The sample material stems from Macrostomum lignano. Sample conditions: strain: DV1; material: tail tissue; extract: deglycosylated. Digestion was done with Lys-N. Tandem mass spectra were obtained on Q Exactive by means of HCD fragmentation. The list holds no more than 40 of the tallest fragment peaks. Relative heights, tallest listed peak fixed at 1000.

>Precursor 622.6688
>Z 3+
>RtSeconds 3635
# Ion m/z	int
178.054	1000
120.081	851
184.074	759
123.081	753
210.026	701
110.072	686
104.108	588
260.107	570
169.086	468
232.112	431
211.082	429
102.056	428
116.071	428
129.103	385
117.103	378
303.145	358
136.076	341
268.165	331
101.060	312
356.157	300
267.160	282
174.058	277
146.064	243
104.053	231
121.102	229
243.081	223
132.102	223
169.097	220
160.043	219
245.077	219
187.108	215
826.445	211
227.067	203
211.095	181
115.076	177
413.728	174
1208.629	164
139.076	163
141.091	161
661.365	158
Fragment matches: 102.056 (immonium E); 110.072 (immonium H); 232.112 (a(2)); 260.107 (b(2)); 356.157 (y(3)); 661.365 (y(12)(2+)); 1208.629 (y(11))
Interpretation: VC(cam)VSVLADALNRIVHAE
Match confidence: 0.90
Other contenders: none close
Molecular formula: C80H136N24O25S
Theoretical neutral mass: 1864.9829 Da
Precursor mass error: +0.9 ppm
Matched intensity: 19%
Neutral mass: 1864.985 Da
Stretches of unproven order: V1-C2, V3-V5, A7-V14, H15-E17